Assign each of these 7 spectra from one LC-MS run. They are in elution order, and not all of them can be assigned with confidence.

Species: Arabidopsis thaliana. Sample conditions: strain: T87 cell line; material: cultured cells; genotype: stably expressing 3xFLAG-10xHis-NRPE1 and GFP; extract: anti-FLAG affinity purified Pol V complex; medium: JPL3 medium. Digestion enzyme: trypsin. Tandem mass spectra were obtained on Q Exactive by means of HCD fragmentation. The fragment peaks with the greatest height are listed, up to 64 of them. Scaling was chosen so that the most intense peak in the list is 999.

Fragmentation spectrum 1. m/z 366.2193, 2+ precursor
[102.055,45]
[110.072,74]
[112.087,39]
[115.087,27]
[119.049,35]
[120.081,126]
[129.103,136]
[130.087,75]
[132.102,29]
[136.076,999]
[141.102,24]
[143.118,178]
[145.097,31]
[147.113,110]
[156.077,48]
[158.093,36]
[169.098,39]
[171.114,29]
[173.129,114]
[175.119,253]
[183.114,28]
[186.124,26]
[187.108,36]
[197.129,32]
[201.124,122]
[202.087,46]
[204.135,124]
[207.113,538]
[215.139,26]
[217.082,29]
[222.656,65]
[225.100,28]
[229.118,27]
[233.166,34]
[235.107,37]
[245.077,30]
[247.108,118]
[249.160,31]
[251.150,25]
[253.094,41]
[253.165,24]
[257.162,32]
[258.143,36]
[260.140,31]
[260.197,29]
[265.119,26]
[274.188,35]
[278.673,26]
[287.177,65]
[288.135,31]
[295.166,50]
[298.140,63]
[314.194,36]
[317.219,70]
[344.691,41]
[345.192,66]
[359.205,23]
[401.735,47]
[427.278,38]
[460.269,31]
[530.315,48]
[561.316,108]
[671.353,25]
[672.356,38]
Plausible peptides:
1. VDSLLGK - possible, 45%
2. VDSLIGK - possible, 45%
I/L variants: identical fragment masses.
Fragment matches, assuming the first: y1-H2O = 129.103 | y1-NH3 = 130.087 | y1 = 147.113 | y2-H2O = 186.124 | a2 = 187.108 | y2 = 204.135 | y3 = 317.219

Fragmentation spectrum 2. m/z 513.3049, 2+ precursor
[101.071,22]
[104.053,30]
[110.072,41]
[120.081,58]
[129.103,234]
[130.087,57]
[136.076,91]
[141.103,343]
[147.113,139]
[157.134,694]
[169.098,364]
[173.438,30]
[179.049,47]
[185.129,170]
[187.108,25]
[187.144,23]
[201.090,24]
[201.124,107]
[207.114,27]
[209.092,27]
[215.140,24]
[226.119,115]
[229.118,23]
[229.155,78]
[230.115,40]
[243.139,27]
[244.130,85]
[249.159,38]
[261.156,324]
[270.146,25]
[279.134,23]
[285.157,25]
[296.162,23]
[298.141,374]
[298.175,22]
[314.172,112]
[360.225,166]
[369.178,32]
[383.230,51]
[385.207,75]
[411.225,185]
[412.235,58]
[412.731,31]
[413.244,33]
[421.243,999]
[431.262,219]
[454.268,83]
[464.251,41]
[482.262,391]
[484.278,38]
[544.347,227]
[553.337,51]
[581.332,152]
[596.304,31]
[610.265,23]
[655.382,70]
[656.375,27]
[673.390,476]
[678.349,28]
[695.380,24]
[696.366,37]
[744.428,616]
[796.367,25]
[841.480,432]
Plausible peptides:
1. ALPAELAVNK - confident, 99%
Fragment matches: y1-H2O = 129.103 | y1-NH3 = 130.087 | internal-PA-CO = 141.103 | y1 = 147.113 | a2 = 157.134 | internal-PA = 169.098 | b2 = 185.129 | y2-NH3 = 244.130 | y2 = 261.156 | internal-AVN = 285.157 | internal-AEL-H2O = 296.162 | internal-PAE = 298.141 | internal-AEL = 314.172 | y3 = 360.225 | internal-AELA = 385.207 | internal-LPAE = 411.225 | y8-H2O++ = 412.235 | y8-NH3++ = 412.731 | internal-ELAV = 413.244 | y8++ = 421.243 | y4 = 431.262 | a5 = 454.268 | b5-H2O = 464.251 | b5 = 482.262 | y5 = 544.347 | internal-PAELAV = 581.332 | y6-H2O = 655.382 | y6 = 673.390 | y7 = 744.428 | y8 = 841.480

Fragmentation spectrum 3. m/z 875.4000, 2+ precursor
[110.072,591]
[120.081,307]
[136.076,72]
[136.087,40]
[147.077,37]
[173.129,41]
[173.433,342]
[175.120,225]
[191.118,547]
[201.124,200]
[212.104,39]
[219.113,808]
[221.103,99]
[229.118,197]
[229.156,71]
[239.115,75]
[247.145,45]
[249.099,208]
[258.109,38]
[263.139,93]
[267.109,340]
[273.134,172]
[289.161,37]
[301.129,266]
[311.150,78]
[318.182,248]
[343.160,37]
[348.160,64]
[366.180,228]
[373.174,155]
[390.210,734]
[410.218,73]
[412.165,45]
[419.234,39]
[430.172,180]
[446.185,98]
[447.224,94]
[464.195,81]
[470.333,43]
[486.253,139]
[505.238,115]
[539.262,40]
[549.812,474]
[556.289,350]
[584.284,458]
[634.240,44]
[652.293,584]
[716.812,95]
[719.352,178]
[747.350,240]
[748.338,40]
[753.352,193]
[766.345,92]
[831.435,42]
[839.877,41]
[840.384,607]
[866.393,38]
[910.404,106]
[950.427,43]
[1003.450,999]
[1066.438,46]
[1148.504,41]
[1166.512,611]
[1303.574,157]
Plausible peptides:
1. AFVEHYYSTFDTNR - confident, 99%
Fragment matches: Imm-H = 110.072 | Imm-F = 120.081 | Imm-Y = 136.076 | y1 = 175.120 | a2 = 191.118 | internal-VE-CO = 201.124 | b2 = 219.113 | internal-VE = 229.118 | internal-EH-CO = 239.115 | internal-FV = 247.145 | internal-EH-H2O = 249.099 | internal-EH = 267.109 | internal-HY-CO = 273.134 | y2 = 289.161 | internal-HY = 301.129 | b3 = 318.182 | internal-VEH = 366.180 | y3 = 390.210 | internal-EHY-H2O = 412.165 | internal-EHY = 430.172 | b4 = 447.224 | internal-HYY = 464.195 | y4 = 505.238 | a5 = 556.289 | b5 = 584.284 | y11++ = 716.812 | a6 = 719.352 | b6 = 747.350 | y6 = 753.352 | y12++ = 766.345 | y13++ = 839.877 | y7 = 840.384 | precursor-H2O++ = 866.393 | b7 = 910.404 | y8 = 1003.450 | y9-H2O = 1148.504 | y9 = 1166.512 | y10 = 1303.574

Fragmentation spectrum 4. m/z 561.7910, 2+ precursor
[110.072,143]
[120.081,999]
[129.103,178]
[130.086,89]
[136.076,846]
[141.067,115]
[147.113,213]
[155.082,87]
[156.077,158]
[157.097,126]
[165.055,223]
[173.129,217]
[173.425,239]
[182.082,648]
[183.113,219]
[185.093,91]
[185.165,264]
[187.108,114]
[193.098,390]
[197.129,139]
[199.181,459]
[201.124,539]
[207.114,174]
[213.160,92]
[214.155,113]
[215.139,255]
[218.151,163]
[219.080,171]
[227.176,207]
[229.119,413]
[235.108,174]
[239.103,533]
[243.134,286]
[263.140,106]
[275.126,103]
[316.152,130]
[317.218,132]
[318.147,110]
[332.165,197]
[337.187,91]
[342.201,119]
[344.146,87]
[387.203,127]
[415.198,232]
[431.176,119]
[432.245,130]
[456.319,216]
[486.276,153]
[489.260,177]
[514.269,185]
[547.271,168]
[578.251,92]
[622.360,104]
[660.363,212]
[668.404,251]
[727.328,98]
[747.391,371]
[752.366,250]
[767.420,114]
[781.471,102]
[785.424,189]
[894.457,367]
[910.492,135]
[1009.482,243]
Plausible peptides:
1. IDFSLDDVAK - confident, 99%
Fragment matches: Imm-F = 120.081 | y1-H2O = 129.103 | y1-NH3 = 130.086 | y1 = 147.113 | a2 = 201.124 | y2 = 218.151 | b2 = 229.119 | internal-SLD = 316.152 | y3 = 317.218 | internal-LDD = 344.146 | internal-SLDD = 431.176 | y4 = 432.245 | y5 = 547.271 | y6 = 660.363 | y7 = 747.391 | y8 = 894.457 | y9 = 1009.482

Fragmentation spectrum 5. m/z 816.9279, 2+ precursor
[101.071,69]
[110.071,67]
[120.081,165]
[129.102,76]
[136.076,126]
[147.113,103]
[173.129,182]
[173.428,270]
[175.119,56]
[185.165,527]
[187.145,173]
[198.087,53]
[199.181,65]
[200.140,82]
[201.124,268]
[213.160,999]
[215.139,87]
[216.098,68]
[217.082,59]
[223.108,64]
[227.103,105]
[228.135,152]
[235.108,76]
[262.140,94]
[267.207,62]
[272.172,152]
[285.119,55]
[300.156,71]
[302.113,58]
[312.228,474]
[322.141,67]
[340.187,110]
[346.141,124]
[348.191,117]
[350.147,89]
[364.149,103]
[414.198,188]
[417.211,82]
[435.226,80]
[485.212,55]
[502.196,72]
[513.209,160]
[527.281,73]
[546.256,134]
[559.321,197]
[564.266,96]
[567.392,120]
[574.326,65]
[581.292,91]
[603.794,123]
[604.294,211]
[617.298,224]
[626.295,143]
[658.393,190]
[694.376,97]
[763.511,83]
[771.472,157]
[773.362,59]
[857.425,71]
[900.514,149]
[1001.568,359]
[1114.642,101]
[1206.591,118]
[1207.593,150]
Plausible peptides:
1. GASSSEITEIVSTVPR - confident, 99%
Fragment matches: a2 = 101.071 | y1 = 175.119 | b3-H2O = 198.087 | b3 = 216.098 | y2 = 272.172 | b4-H2O = 285.119 | y5 = 559.321 | y6 = 658.393 | y7 = 771.472 | y8 = 900.514 | y9 = 1001.568 | y10 = 1114.642

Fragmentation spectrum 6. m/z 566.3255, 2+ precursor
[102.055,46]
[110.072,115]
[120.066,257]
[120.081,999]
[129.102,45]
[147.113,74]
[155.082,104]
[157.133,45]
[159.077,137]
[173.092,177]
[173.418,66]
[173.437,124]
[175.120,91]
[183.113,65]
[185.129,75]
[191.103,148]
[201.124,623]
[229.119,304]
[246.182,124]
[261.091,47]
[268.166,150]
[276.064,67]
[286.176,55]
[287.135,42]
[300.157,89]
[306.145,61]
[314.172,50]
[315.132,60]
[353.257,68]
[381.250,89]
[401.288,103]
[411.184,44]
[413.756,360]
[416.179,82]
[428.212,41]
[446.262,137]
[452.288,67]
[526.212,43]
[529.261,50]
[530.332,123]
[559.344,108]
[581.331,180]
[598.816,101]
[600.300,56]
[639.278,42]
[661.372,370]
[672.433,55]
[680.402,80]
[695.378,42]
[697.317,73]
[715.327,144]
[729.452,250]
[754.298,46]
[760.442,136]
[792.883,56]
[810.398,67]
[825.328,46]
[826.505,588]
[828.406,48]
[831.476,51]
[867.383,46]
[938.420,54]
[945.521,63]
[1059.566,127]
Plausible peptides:
1. TGFPGLIAEVK - confident, 99%
Fragment matches: Imm-E = 102.055 | Imm-F = 120.081 | y1-H2O = 129.102 | y1 = 147.113 | b2 = 159.077 | y2 = 246.182 | internal-PGL = 268.166 | internal-AEV = 300.157 | b3 = 306.145 | internal-IAE = 314.172 | internal-PGLI = 381.250 | y8++ = 413.756 | y4 = 446.262 | internal-PGLIA = 452.288 | y5 = 559.344 | internal-PGLIAE = 581.331 | y6 = 672.433 | y7 = 729.452 | y8 = 826.505

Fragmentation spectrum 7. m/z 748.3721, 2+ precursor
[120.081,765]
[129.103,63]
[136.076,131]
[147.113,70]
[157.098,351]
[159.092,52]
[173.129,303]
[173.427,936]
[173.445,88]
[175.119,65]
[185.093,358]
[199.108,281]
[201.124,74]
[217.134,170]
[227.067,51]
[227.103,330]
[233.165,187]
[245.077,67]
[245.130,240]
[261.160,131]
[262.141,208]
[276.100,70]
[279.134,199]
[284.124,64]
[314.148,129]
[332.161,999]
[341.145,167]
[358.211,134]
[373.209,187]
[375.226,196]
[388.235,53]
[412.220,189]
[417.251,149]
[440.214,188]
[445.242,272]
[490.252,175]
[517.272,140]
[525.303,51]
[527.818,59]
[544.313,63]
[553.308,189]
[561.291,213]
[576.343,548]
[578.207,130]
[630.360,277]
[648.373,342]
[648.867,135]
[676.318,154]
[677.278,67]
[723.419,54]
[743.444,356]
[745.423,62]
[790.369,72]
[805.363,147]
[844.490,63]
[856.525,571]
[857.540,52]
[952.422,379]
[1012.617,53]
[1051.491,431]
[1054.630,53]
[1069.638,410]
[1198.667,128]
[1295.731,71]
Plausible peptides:
1. SPFIVFEDADIDK - confident, 99%
Fragment matches: Imm-F = 120.081 | y1-H2O = 129.103 | y1 = 147.113 | a2 = 157.098 | b2 = 185.093 | y2 = 262.141 | b3-H2O = 314.148 | b3 = 332.161 | internal-PFI = 358.211 | y3 = 375.226 | a4 = 417.251 | b4 = 445.242 | y4 = 490.252 | b5 = 544.313 | y5 = 561.291 | y6 = 676.318 | y7 = 805.363 | y8 = 952.422 | y9 = 1051.491